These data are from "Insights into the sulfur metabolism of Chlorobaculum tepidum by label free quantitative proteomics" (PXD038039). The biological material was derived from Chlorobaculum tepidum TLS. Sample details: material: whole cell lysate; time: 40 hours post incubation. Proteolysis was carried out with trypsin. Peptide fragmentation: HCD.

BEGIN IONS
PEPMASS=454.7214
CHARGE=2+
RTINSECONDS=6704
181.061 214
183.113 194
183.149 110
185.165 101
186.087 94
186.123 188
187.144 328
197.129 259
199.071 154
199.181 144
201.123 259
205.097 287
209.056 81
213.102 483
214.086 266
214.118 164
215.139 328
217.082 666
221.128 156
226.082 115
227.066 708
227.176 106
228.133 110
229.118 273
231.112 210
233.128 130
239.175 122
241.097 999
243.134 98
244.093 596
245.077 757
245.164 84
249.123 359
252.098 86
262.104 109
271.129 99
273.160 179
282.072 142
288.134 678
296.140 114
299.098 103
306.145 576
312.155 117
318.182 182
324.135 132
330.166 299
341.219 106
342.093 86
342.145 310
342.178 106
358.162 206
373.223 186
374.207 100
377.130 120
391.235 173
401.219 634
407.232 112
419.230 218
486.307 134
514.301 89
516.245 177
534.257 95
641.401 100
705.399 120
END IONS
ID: IGFTLDEN 95%
PTMs: none | Molecular formula: C40H61N9O15 | Precursor mass error: -0.5 ppm | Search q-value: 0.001 | Protein match: Dodecin (CT2229, Q8KAD4) | Position in protein: 63-70 | Taxon: Chlorobaculum tepidum
Peak assignments: 244.093 = y(2)-H2O | 245.077 = y(2)-NH3 | 262.104 = y(2) | 318.182 = b(3) | 377.130 = y(3) | 391.235 = a(4) | 401.219 = b(4)-H2O | 419.230 = b(4) | 514.301 = b(5)-H2O